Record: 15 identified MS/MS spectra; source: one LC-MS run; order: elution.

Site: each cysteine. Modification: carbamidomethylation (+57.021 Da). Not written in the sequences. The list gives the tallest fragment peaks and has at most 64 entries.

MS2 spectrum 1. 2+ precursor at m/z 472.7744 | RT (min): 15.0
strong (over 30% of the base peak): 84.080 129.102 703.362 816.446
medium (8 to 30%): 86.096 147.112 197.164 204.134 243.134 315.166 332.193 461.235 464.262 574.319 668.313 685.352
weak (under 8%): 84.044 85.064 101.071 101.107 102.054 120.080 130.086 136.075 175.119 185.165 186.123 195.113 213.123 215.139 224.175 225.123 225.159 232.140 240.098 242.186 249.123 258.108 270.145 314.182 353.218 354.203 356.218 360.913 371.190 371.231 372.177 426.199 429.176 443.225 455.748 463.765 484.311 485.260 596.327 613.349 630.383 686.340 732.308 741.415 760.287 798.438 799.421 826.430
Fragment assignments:
immonium E-H2O	84.044
immonium K-NH3	84.080
immonium L/I	86.096
immonium Q	101.071
a1	101.107
immonium E	102.054
y1-H2O	129.102
y1-NH3	130.086
y1	147.112
y2-H2O	186.123
y2	204.134
internal LE-CO	215.139
b2-H2O	224.175
internal LE-H2O	225.123
b2-NH3	225.159
internal EQ-H2O	240.098
b2	242.186
internal LE	243.134
internal EQ	258.108
y3-H2O	314.182
y3-NH3	315.166
y3	332.193
b3-H2O	353.218
b3-NH3	354.203
internal LEL	356.218
internal LEQ	371.190
b3	371.231
internal ELE	372.177
y4-H2O	443.225
y4	461.235
p-H2O++	463.765
p-NH3++	464.262
b4	484.311
internal LELE	485.260
y5	574.319
b5-NH3	596.327
b5	613.349
y6-H2O	685.352
y6-NH3	686.340
y6	703.362
b6	741.415
b7	798.438
y7-NH3	799.421
y7	816.446
Peptide: KLELEQGK
Confidence: 0.99
Calculated monoisotopic mass: 943.5338 Da
Precursor error: +0.4 ppm
Measured neutral mass: 943.534 Da

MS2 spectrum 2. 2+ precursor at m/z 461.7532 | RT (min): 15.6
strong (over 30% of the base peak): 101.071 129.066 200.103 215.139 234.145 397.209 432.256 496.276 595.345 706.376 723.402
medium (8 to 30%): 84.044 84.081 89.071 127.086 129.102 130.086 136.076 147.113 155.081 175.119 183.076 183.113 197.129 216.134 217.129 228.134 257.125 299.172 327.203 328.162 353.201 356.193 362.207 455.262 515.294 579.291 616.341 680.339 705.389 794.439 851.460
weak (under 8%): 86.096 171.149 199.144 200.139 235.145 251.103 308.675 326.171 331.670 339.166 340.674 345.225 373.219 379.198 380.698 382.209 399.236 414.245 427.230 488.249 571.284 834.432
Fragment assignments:
immonium Q-NH3	84.044
immonium K-NH3	84.081
a2	101.071
b2	129.066
y1-H2O	129.102
y1-NH3	130.086
immonium Y	136.076
y1	147.113
internal VV-CO	171.149
internal VV	199.144
b3	200.103
internal QV-CO	200.139
y2-H2O	216.134
internal QV	228.134
y2	234.145
internal YS	251.103
internal GAQ	257.125
internal AQV	299.172
internal QVV	327.203
b4	328.162
y6-H2O++	353.201
internal GAQV	356.193
y6++	362.207
y3-H2O	379.198
y3	397.209
a5	399.236
b5	427.230
y4	496.276
y5	595.345
y6-H2O	705.389
y6-NH3	706.376
y6	723.402
y7	794.439
y8-NH3	834.432
y8	851.460
Peptide: AGAQVVYSK
Confidence: 0.99
Calculated monoisotopic mass: 921.4920 Da
Precursor error: -0.1 ppm
Measured neutral mass: 921.492 Da
Likely interfering peptide: EITM[+15.9949]SAVR, 2+, precursor 461.74. Ions: y1 175.119, y3 345.225, y4 432.256, y5 579.291, y6 680.339

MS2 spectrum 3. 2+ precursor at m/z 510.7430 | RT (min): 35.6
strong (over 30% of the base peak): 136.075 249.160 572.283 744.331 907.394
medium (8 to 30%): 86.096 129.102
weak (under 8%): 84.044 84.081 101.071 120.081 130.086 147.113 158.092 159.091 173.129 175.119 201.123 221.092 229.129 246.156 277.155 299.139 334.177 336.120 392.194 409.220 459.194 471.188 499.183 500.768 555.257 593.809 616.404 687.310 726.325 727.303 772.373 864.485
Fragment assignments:
immonium L/I	86.096
immonium Y	136.075
y1-NH3	158.092
y1	175.119
internal YG	221.092
y2-NH3	229.129
y2	246.156
a2	249.160
b2	277.155
b3	334.177
internal YGD	336.120
y3-NH3	392.194
y3	409.220
internal YGDY	499.183
y4-NH3	555.257
y4	572.283
y5	687.310
y6-H2O	726.325
y6-NH3	727.303
y6	744.331
y7	907.394
Peptide: LYGDYYAR
Confidence: 0.99
Calculated monoisotopic mass: 1019.4712 Da
Precursor error: +0.2 ppm
Measured neutral mass: 1019.471 Da

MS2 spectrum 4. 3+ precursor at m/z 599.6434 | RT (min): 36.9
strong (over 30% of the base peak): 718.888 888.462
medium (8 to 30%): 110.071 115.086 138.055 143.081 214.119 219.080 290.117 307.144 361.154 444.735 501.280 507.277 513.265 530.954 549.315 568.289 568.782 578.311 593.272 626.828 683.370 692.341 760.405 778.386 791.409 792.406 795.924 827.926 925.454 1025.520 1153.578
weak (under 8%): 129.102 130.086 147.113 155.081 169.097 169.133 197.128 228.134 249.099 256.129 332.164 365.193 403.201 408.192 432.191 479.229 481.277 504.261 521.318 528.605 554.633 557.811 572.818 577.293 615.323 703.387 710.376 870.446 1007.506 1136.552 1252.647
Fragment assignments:
immonium H	110.071
a2	115.086
y1-H2O	129.102
y1-NH3	130.086
b2	143.081
y1	147.113
internal PV-CO	169.133
internal PV	197.128
b3	214.119
internal AM[+15.9949]	219.080
internal VQ	228.134
y2-NH3	290.117
y2	307.144
internal M[+15.9949]AL	332.164
b4	361.154
internal VQH	365.193
internal AM[+15.9949]AL	403.201
y3	408.192
b5	432.191
y8++	444.735
y4	479.229
b6-CH4SO	481.277
y9-H2O++	504.261
y9++	513.265
y14+++	528.605
y10-H2O++	568.289
y10-NH3++	568.782
y10++	577.293
p-CH4SO+++	578.311
y5	593.272
y11++	626.828
y12++	683.370
y6	692.341
y13-NH3++	710.376
y13++	718.888
y14-CH4SO++	760.405
y7	791.409
y14++	792.406
y15-CH4SO++	795.924
y15++	827.926
y8-H2O	870.446
y8	888.462
y9-H2O	1007.506
y9	1025.520
y10-NH3	1136.552
y10	1153.578
y11	1252.647
Peptide: AAAM[+15.9949]ALVQHPVVNATCK
Confidence: 0.99
Calculated monoisotopic mass: 1795.9073 Da
Precursor error: +0.6 ppm
Measured neutral mass: 1795.908 Da

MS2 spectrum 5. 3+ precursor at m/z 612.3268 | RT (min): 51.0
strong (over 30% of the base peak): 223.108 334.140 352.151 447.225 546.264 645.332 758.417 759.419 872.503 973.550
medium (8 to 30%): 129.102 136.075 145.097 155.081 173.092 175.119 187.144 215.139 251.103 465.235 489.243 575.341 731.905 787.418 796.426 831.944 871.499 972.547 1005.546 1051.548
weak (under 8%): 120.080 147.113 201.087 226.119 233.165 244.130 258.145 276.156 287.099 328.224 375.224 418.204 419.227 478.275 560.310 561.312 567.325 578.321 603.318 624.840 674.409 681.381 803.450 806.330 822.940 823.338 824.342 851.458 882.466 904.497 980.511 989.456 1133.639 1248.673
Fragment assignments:
y1-H2O	129.102
a2	145.097
y1	147.113
b2-H2O	155.081
b2	173.092
b3-H2O	226.119
b3	244.130
y2-H2O	258.145
y2	276.156
y3	375.224
y10++	567.325
y5	575.341
y11++	624.840
y6	674.409
y12++	681.381
y13++	731.905
y14-H2O++	787.418
y14++	796.426
y7	803.450
y15-H2O++	822.940
y15++	831.944
y16++	882.466
y8	904.497
y9	1005.546
y10	1133.639
y11	1248.673
Peptide: ATAETLDKTTEVSLVEK
Confidence: 0.99
Calculated monoisotopic mass: 1833.9571 Da
Precursor error: +0.8 ppm
Measured neutral mass: 1833.959 Da
Likely interfering peptide: SYTLIVGANER, 2+, precursor 611.82. Ions: y1 175.119, b2 251.103, b3 352.151, y3 418.204, b4 465.235, y4 489.243, y5 546.264, b5 578.321, y6 645.332, y7 758.417, y8 871.499, y9 972.547

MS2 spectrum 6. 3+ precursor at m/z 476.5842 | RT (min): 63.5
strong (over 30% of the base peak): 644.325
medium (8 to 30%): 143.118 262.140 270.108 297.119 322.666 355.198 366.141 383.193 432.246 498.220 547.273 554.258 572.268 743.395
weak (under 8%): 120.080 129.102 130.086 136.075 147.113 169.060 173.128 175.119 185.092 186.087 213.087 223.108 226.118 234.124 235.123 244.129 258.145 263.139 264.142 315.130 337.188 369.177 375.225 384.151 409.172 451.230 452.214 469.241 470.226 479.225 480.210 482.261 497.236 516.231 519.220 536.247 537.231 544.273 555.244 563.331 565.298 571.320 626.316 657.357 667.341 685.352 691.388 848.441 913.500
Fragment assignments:
y1-H2O	129.102
y1-NH3	130.086
y1	147.113
b2-H2O	169.060
internal PD-CO	185.092
internal GQ	186.087
internal PD	213.087
y2-H2O	244.129
internal SIG	258.145
y2	262.140
internal PDG	270.108
b3-H2O	297.119
b3	315.130
y6++	322.666
internal VPDG	369.177
y3	375.225
internal PDGI	383.193
b4-H2O	384.151
y4	432.246
b5-H2O	497.236
b5-NH3	498.220
a6	544.273
y5	547.273
b6-H2O	554.258
b6-NH3	555.244
b6	572.268
y6-H2O	626.316
y6	644.325
a7	657.357
b7-H2O	667.341
b7	685.352
y7	743.395
y9	913.500
Peptide: EGQSIGIVPDGIDK
Confidence: 0.99
Calculated monoisotopic mass: 1426.7304 Da
Precursor error: +0.3 ppm
Measured neutral mass: 1426.731 Da

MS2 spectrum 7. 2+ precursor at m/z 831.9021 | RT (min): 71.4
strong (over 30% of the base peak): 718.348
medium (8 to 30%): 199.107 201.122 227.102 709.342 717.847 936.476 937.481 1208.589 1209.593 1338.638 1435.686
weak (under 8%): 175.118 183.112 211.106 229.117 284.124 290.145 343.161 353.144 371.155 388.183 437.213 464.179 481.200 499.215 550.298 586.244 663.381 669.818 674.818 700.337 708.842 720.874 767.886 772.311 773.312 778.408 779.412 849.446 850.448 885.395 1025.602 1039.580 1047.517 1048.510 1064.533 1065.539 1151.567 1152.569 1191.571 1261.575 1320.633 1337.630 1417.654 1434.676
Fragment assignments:
y1	175.118
a2	201.122
b2-H2O	211.106
b2	229.117
internal PEG	284.124
y2	290.145
internal PEGS	371.155
y3	437.213
internal PEGSQ	499.215
y4	550.298
internal PEGSQS	586.244
y5	663.381
y13-H2O++	708.842
y13++	717.847
y6	778.408
y7	849.446
b9	885.395
y8	936.476
y8 M+1	937.481
y9-NH3	1047.517
y9	1064.533
y10	1151.567
y11-NH3	1191.571
y11	1208.589
y12	1337.630
y13-NH3	1417.654
y13	1434.676
Peptide: EVPEGSQSADLLFDR
Confidence: 0.99
Calculated monoisotopic mass: 1661.7897 Da
Precursor error: -0.0 ppm
Measured neutral mass: 1661.790 Da

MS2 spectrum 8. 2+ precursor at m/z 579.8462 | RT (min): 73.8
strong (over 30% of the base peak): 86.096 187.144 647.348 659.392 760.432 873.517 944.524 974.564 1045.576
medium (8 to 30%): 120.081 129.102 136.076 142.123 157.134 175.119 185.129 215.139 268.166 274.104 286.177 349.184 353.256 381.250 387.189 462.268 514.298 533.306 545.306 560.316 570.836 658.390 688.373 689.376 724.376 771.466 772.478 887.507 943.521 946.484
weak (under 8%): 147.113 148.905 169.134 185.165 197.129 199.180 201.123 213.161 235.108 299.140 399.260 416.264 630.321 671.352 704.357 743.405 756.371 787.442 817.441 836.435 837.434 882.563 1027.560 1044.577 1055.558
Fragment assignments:
immonium L/I	86.096
y1-H2O	129.102
y1	147.113
a2	157.134
b2	185.129
b3-H2O	268.166
b3	286.177
b4-H2O	381.250
b4	399.260
p-H2O++	570.836
y6-NH3	743.405
y6	760.432
y7	873.517
y8	974.564
Peptide: ALTLERSQIK
Confidence: 0.90
Calculated monoisotopic mass: 1157.6768 Da
Precursor error: +0.9 ppm
Measured neutral mass: 1157.678 Da
Likely interfering peptide: ITGDILEQLR, 2+, precursor 579.33. Ions: y1 175.119, b2 215.139, b4 387.189, y3 416.264, y4 545.306, y5 658.390, y8 943.521, y9 1044.577

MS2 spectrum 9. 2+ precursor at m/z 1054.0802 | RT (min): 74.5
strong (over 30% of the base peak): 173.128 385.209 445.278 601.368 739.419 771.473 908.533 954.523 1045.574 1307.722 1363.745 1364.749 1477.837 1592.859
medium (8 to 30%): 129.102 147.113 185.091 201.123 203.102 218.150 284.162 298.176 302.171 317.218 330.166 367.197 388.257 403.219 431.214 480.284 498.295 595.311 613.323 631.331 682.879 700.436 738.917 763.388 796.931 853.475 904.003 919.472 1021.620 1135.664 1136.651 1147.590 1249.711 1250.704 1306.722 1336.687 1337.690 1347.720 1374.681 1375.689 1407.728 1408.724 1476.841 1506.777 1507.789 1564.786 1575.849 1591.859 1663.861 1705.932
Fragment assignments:
y1-H2O	129.102
y1	147.113
a2	173.128
internal TT-H2O	185.091
b2	201.123
internal TT	203.102
y2	218.150
b3-H2O	284.162
b3	302.171
y3	317.218
internal TLD	330.166
b4-H2O	385.209
y4	388.257
b4	403.219
internal TTLD	431.214
y5	445.278
b5-H2O	498.295
y7	601.368
b6-H2O	613.323
b6	631.331
y8	700.436
y16++	738.917
y9	771.473
y10	908.533
y11	1021.620
p-NH3++	1045.574
y12	1135.664
y13	1249.711
y14	1306.722
y14 M+1	1307.722
b13	1336.687
b13 M+1	1337.690
y15	1363.745
b14	1407.728
b14 M+1	1408.724
y16	1476.841
b15	1506.777
y17	1591.859
Peptide: SITTLDLGGNNIHAVGVGAVAK
Confidence: 0.99
Calculated monoisotopic mass: 2106.1433 Da
Precursor error: +1.2 ppm
Measured neutral mass: 2106.146 Da

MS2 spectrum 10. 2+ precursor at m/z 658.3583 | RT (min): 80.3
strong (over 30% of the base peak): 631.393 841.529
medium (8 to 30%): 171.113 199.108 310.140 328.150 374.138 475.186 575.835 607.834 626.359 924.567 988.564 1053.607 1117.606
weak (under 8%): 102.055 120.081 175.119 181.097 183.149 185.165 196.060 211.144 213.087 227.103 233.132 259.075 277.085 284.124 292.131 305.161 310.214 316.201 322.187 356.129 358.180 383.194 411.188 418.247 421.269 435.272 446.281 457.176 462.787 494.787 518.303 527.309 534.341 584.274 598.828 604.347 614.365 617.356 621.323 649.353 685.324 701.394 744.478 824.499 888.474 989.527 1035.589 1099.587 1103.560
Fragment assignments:
immonium E	102.055
immonium F	120.081
a2	171.113
y1	175.119
b2-H2O	181.097
internal PL-CO	183.149
b2	199.108
internal PL	211.144
internal PE	227.103
internal EM[+15.9949]-H2O	259.075
internal EM[+15.9949]	277.085
y2-NH3	305.161
b3-H2O	310.140
internal LPV	310.214
y5++	316.201
y2	322.187
b3	328.150
internal PEM[+15.9949]-H2O	356.129
internal M[+15.9949]PL	358.180
internal PEM[+15.9949]	374.138
b4-CH4SO	411.188
y3-NH3	418.247
y7++	421.269
y3	435.272
b4-H2O	457.176
y8-CH4SO++	462.787
b4	475.186
y8++	494.787
y4	534.341
y10-CH4SO++	575.835
internal PEM[+15.9949]PL	584.274
y10-H2O++	598.828
y10++	607.834
y5-NH3	614.365
b6-CH4SO	621.323
p-CH4SO++	626.359
y5	631.393
p-H2O++	649.353
b6	685.324
y6	744.478
y7-NH3	824.499
y7	841.529
y8-CH4SO	924.567
y8	988.564
y9-CH4SO	1053.607
y9	1117.606
Peptide: TPEM[+15.9949]PLPVLFR
Confidence: 0.99
Calculated monoisotopic mass: 1314.7006 Da
Precursor error: +1.1 ppm
Measured neutral mass: 1314.702 Da

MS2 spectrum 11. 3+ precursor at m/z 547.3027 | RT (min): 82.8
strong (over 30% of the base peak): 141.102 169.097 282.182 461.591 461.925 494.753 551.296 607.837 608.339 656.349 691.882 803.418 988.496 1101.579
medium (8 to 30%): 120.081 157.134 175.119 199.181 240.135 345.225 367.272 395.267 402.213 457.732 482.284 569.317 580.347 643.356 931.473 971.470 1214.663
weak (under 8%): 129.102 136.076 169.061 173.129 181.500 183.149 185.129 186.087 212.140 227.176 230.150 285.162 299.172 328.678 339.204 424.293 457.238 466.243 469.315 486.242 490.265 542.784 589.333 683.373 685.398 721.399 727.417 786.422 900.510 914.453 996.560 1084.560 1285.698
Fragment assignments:
immonium F	120.081
internal PA-CO	141.102
internal AI-CO	157.134
internal PA	169.097
y1	175.119
internal AI	185.129
internal GQ	186.087
internal IL-CO	199.181
internal IL	227.176
a3	230.150
b3-H2O	240.135
internal IPA	282.182
y5++	285.162
internal LGQ	299.172
y6++	328.678
y3	345.225
internal IPAI	395.267
y7++	402.213
y8-H2O++	457.238
y8-NH3++	457.732
y13+++	461.591
y13+++ M+1	461.925
y8++	466.243
y4	482.284
y9-NH3++	486.242
y9++	494.753
y10-NH3++	542.784
y10++	551.296
y5	569.317
internal PAILGQ	580.347
y11++	607.837
y11++ M+1	608.339
y12++	643.356
y6	656.349
y13-NH3++	683.373
y13++	691.882
y7	803.418
y8-NH3	914.453
y8	931.473
y9-NH3	971.470
y9	988.496
y10-NH3	1084.560
y10	1101.579
y11	1214.663
y12	1285.698
Peptide: GSIPAILGQFSSHGLR
Confidence: 0.99
Calculated monoisotopic mass: 1638.8842 Da
Precursor error: +1.3 ppm
Measured neutral mass: 1638.886 Da

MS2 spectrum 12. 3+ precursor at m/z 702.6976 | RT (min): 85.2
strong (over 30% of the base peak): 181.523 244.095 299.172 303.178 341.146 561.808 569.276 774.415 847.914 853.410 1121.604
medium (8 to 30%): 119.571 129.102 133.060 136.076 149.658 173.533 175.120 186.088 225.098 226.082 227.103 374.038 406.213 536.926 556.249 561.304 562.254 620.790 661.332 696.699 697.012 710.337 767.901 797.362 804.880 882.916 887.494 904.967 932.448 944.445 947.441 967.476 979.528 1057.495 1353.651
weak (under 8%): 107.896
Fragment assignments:
y1	175.120
b2	186.088
internal GAD	244.095
b3	299.172
y2	303.178
y10++	561.304
y5	562.254
y6	661.332
p-H2O+++	696.699
p-NH3+++	697.012
y15++	767.901
y7	774.415
b8-H2O	797.362
y16++	847.914
y8	887.494
b10-H2O	967.476
y10	1121.604
Peptide: QGLLCGADGLPHLIVSGDQR
Confidence: 0.99
Calculated monoisotopic mass: 2105.0688 Da
Precursor error: +1.0 ppm
Measured neutral mass: 2105.071 Da

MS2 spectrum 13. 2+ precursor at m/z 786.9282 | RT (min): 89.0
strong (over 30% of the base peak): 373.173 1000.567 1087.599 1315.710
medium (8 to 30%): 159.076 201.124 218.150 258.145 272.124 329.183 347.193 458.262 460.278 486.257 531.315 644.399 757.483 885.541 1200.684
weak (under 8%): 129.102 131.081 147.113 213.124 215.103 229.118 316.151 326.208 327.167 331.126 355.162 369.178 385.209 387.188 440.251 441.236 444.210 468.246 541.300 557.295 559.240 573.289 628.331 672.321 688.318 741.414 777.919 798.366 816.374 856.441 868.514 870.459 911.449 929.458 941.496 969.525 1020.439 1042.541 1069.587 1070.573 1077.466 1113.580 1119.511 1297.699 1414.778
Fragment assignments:
y1-H2O	129.102
a2	131.081
y1	147.113
b2	159.076
y2-NH3	201.124
internal VD	215.103
y2	218.150
internal DL	229.118
b3	258.145
internal GVD	272.124
internal DLS	316.151
y3-H2O	329.183
internal SDQ	331.126
y3	347.193
b4-H2O	355.162
b4	373.173
internal GVDL	385.209
internal LSDQ	444.210
a5	458.262
y4	460.278
b5-H2O	468.246
b5	486.257
y5	531.315
b6	573.289
y6	644.399
b7	688.318
y7	757.483
p-H2O++	777.919
b8-H2O	798.366
b8	816.374
y8-NH3	868.514
y8	885.541
b9-H2O	911.449
b9	929.458
y9	1000.567
b10	1042.541
y10-H2O	1069.587
y10-NH3	1070.573
y10	1087.599
b11	1113.580
y11	1200.684
y12-H2O	1297.699
y12	1315.710
y13	1414.778
Peptide: TGVDLSDQILALEAK
Confidence: 0.99
Calculated monoisotopic mass: 1571.8407 Da
Precursor error: +0.8 ppm
Measured neutral mass: 1571.842 Da

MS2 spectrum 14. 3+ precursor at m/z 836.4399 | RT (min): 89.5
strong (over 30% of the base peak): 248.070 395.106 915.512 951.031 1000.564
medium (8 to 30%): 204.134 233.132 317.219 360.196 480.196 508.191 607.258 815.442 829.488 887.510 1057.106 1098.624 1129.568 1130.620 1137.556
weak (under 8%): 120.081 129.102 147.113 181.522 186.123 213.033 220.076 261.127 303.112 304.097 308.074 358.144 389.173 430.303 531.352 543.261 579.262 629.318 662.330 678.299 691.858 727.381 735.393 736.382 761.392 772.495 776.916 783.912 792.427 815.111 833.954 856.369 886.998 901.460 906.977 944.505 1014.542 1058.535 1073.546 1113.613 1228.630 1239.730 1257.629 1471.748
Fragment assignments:
y1-H2O	129.102
y1	147.113
y2-H2O	186.123
y2	204.134
a2	220.076
internal M[+15.9949]L-CO	233.132
b2	248.070
internal M[+15.9949]L	261.127
internal CM[+15.9949]	308.074
y3	317.219
internal M[+15.9949]LV	360.196
b3	395.106
y4	430.303
a4	480.196
b4	508.191
y5	531.352
b5-CH4SO	543.261
a5	579.262
b5	607.258
b6	678.299
y7	772.495
p-CH4SO+++	815.111
p-CH4SO+++ M+1	815.442
y15++	829.488
y16++	886.998
y17++	915.512
y18++	951.031
y19++	1000.564
y20++	1057.106
y21-CH4SO++	1098.624
y21++	1130.620
y12	1239.730
Peptide: SCM[+15.9949]LVAGDVYRPAAIDQLTILGK
Confidence: 0.99
Calculated monoisotopic mass: 2506.2924 Da
Precursor error: +2.2 ppm
Measured neutral mass: 2506.298 Da

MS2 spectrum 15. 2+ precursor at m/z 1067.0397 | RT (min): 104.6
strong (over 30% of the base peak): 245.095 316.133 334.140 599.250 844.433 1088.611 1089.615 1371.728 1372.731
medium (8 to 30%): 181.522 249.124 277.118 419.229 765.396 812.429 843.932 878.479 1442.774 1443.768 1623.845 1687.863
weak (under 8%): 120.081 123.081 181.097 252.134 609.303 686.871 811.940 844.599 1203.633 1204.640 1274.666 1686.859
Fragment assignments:
immonium F	120.081
internal PM[+15.9949]	245.095
a2	249.124
b2	277.118
b3-H2O	316.133
b3	334.140
internal PM[+15.9949]APAD	599.250
y5	609.303
y7	765.396
y16++	843.932
y8	878.479
y10	1088.611
y10 M+1	1089.615
y11	1203.633
y11 M+1	1204.640
y12	1274.666
y13	1371.728
y13 M+1	1372.731
y14	1442.774
y16	1686.859
Peptide: FEGIPM[+15.9949]APADPILGVSEAFR
Confidence: 0.99
Calculated monoisotopic mass: 2132.0612 Da
Precursor error: +1.7 ppm
Measured neutral mass: 2132.065 Da

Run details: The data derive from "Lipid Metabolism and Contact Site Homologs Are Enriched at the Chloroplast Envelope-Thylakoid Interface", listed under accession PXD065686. The biological material was derived from Lathyrus oleraceus. The sample: material: chloroplast membrane fraction; extract: sucrose gradient membrane fraction, in-gel tryptic digest. The peptides come from proteins digested with trypsin. Which instrument? Orbitrap Eclipse.